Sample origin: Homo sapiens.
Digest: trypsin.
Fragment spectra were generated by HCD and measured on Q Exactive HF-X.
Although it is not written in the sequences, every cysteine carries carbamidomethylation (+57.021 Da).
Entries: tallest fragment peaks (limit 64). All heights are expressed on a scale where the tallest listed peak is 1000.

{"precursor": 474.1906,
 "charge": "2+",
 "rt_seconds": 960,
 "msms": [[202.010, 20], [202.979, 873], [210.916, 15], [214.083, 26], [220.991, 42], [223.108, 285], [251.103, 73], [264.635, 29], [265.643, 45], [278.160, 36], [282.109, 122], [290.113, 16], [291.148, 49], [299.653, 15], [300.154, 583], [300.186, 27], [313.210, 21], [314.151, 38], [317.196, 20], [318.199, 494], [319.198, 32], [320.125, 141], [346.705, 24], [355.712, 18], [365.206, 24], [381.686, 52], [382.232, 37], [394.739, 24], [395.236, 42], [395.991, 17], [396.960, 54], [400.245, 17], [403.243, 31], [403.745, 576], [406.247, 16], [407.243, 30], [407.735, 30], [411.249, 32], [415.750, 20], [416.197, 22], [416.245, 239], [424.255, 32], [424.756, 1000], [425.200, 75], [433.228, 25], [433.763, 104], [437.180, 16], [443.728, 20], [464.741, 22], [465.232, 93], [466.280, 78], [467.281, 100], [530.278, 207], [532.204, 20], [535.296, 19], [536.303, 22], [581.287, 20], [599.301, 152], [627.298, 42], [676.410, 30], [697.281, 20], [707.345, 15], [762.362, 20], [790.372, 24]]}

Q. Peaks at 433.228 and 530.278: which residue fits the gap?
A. Gap: 97.050 | Match: proline (P) | Residue mass: 97.053

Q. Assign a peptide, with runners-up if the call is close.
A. SYS(ph)PDHR(+6)
How sure: near certain

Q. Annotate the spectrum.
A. 300.154 (y5-H3PO4^2+); 318.199 (y2); 223.108 (a2); 530.278 (y4); 599.301 (y5-H3PO4); 320.125 (b3-H3PO4); 425.200 (prec-H3PO4^2+); 251.103 (b2); 381.686 (y6-H3PO4^2+); 265.643 (y4^2+); 300.186 (y2-H2O); 433.228 (y3); 416.197 (y3-NH3); 762.362 (y6-H3PO4); 532.204 (b5-H3PO4); 697.281 (y5)